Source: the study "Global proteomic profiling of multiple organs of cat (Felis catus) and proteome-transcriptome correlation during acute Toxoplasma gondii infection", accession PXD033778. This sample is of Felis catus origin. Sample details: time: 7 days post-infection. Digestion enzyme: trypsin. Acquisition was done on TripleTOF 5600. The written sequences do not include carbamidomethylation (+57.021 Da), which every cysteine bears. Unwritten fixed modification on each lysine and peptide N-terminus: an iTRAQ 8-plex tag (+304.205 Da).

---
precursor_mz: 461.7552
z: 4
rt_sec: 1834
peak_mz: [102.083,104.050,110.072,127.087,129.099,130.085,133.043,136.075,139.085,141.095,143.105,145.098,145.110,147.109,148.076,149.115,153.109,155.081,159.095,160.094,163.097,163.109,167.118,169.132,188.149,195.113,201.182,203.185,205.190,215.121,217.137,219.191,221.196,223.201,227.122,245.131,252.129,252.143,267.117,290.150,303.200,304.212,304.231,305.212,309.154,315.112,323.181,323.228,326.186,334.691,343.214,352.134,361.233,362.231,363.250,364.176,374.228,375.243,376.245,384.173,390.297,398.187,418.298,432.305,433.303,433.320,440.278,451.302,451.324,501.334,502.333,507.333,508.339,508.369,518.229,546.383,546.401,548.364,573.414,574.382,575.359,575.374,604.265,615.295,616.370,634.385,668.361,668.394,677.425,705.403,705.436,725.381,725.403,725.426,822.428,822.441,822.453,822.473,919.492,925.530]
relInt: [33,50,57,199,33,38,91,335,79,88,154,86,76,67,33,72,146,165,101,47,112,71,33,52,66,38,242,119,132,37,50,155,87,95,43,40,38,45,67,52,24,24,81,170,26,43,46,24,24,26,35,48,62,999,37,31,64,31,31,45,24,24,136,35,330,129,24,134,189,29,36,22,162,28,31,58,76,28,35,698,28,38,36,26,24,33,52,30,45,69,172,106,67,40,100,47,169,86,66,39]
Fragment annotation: y1 451.324 | y2 508.339 | y3 668.361 | y3^2+ 334.691 | y4 725.381 | y5 822.441 | y6 919.492 | b1 362.231 | b3 574.382 | b4 705.436 | b6 925.530 | a2 433.303 | a3 546.401 | a4 677.425 | internal-GPPG 309.154 | internal-PGC 315.112 | M immonium 104.050 | C(cam) immonium 133.043 | Y immonium 136.075 | cleaved tag 305.212
Sequence: GVLMYGPPGCGK 0.99
Elemental formula: C68[13C]14H134N20[15N]2O21S2
Precursor error: -1.6 ppm
Cleavages seen: 9 of 11
From protein: AAA+ ATPase domain-containing protein (PSMC4, A0ABI8AID0)
Location: 233-244
Order not shown by the fragments: V2-L3, Y5-G6